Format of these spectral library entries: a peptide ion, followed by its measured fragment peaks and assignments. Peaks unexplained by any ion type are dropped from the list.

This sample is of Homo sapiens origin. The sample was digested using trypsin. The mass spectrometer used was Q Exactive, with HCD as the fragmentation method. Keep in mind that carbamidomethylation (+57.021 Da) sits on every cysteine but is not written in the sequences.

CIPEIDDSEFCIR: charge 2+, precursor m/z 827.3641
120.081: 100 (imm F)
133.043: 17 (a1)
175.118: 54 (y1)
183.149: 18 (int IP-CO)
199.107: 19 (int PE-CO)
211.144: 17 (int IP)
227.102: 48 (int PE)
243.132: 6 (int EI)
246.126: 86 (a2)
274.122: 6 (b2)
288.203: 6 (y2)
340.188: 8 (int IPE)
595.303: 14 (y4)
811.371: 21 (y6)
926.400: 14 (y7)
1041.432: 19 (y8)
1154.512: 8 (y9)
1283.557: 9 (y10)
1380.597: 38 (y11)
ID confidence: very high

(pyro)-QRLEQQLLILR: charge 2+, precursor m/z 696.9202
101.071: 25 (imm Q)
102.055: 24 (imm E)
112.087: 11 (imm R-NH3)
158.092: 13 (y1-NH3)
175.119: 100 (y1)
268.140: 14 (b2)
271.177: 13 (y2-NH3)
288.202: 18 (y2)
384.260: 14 (y3-NH3)
879.457: 11 (b7)
883.572: 16 (y7)
992.539: 15 (b8)
1105.641: 14 (b9)
1125.707: 13 (y9)
ID confidence: very high